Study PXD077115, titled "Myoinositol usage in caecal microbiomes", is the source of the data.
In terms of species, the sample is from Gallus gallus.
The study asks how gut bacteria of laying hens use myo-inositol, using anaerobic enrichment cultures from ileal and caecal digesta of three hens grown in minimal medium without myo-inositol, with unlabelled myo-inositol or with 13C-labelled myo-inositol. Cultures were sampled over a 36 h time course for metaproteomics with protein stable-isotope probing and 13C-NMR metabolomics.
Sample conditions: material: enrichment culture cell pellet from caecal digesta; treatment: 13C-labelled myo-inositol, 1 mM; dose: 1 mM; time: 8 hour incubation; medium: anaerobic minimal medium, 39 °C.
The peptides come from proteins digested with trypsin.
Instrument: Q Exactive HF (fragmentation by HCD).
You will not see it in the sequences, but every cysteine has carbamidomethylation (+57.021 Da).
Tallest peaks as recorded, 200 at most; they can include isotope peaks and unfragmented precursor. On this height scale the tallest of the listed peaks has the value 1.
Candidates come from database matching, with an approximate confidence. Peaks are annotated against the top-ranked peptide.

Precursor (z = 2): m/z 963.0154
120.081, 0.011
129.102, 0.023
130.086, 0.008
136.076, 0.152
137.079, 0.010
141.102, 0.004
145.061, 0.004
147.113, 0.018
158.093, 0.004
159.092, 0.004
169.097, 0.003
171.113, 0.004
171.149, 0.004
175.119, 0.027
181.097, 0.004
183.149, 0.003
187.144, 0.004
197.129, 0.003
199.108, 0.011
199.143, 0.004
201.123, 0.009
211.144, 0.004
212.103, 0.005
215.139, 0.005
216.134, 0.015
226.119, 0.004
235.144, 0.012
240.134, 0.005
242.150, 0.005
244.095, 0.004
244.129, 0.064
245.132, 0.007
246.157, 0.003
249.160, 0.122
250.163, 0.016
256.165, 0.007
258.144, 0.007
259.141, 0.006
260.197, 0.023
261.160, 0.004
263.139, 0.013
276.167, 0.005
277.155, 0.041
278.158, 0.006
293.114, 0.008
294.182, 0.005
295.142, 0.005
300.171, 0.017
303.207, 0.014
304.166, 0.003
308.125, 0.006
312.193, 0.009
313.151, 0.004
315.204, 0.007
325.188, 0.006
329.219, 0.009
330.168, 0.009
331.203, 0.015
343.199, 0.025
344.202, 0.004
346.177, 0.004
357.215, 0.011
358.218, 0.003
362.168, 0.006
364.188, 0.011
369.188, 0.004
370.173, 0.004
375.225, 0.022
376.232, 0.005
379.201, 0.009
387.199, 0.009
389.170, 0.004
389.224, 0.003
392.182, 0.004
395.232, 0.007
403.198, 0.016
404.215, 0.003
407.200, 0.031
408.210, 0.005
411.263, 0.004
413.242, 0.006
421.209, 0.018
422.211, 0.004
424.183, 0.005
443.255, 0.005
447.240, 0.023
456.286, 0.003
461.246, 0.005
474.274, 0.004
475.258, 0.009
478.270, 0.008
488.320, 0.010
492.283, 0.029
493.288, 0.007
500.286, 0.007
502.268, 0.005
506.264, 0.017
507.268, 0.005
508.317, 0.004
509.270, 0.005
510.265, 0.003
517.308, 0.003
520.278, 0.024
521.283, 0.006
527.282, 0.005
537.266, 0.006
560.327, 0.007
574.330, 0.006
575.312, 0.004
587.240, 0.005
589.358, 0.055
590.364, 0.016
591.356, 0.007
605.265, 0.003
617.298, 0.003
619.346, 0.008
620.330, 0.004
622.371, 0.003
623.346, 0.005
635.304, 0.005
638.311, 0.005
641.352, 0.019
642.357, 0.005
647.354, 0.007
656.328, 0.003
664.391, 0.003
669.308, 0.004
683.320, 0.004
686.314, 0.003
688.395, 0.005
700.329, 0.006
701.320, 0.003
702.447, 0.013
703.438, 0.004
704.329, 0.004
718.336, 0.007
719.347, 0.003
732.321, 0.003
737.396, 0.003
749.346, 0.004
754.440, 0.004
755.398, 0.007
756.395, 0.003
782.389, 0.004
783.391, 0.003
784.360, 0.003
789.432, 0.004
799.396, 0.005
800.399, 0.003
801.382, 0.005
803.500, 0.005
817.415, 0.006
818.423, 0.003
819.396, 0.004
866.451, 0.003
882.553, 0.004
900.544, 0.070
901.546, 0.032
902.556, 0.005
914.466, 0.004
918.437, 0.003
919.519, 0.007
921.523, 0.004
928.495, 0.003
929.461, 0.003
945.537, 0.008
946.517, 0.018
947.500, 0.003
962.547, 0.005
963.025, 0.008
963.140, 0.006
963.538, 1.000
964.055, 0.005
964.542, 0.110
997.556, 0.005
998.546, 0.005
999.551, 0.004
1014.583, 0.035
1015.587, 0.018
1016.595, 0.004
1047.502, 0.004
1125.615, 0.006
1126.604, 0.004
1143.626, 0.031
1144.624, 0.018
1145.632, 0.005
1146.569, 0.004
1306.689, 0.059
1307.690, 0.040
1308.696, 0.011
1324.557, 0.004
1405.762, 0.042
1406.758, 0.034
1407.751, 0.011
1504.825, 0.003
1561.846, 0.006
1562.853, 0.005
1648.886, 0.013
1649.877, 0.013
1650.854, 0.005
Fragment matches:
129.102: y1-H2O
130.086: y1-NH3
136.076: immonium Y
137.079: immonium Y M+1
145.061: internal SG
147.113: y1
171.113: internal PT-CO
171.149: internal VV-CO
181.097: internal PT-H2O
187.144: internal TI-CO
197.129: internal TI-H2O
199.108: internal PT
199.143: internal VV
201.123: internal IS
212.103: internal NP
215.139: internal TI
226.119: internal SGV-H2O
235.144: internal VY-CO
240.134: internal ISG-H2O
244.095: internal EN
244.129: internal SGV
245.132: internal SGV M+1
249.160: a2
250.163: a2 M+1
256.165: internal GVV
258.144: internal ISG
260.197: y2
263.139: internal VY
277.155: b2
278.158: b2 M+1
293.114: internal YE
294.182: internal PTI-H2O
295.142: internal NPT-H2O
312.193: internal PTI
313.151: internal NPT
330.168: internal TID
343.199: internal SGVV
344.202: internal SGVV M+1
346.177: b3-H2O
357.215: y3-H2O
358.218: y3-H2O M+1
364.188: b3
375.225: y3
376.232: y3 M+1
392.182: internal VYE
403.198: b4-H2O
413.242: internal PTIT
421.209: b4
422.211: b4 M+1
443.255: internal ITID
492.283: a5
493.288: a5 M+1
502.268: b5-H2O
520.278: b5
521.283: b5 M+1
589.358: y5
590.364: y5 M+1
591.356: a6
619.346: b6
641.352: internal PTITID
642.357: internal PTITID M+1
702.447: y6
900.544: y8
901.546: y8 M+1
902.556: y8 M+2
963.025: p²⁺
997.556: y9-NH3
1014.583: y9
1015.587: y9 M+1
1016.595: y9 M+2
1125.615: y10-H2O
1126.604: y10-NH3
1143.626: y10
1144.624: y10 M+1
1145.632: y10 M+2
1306.689: y11
1307.690: y11 M+1
1308.696: y11 M+2
1405.762: y12
1406.758: y12 M+1
1407.751: y12 M+2
1504.825: y13
1561.846: y14
1562.853: y14 M+1
1648.886: y15
1649.877: y15 M+1
ID: YISGVVYENPTITIDLK (0.99)
Mods: none | Precursor error: -1.6 ppm | Matched intensity: 45% | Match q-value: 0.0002 | Stretches of unproven order: Y1-I2, P10-T11, T13-I14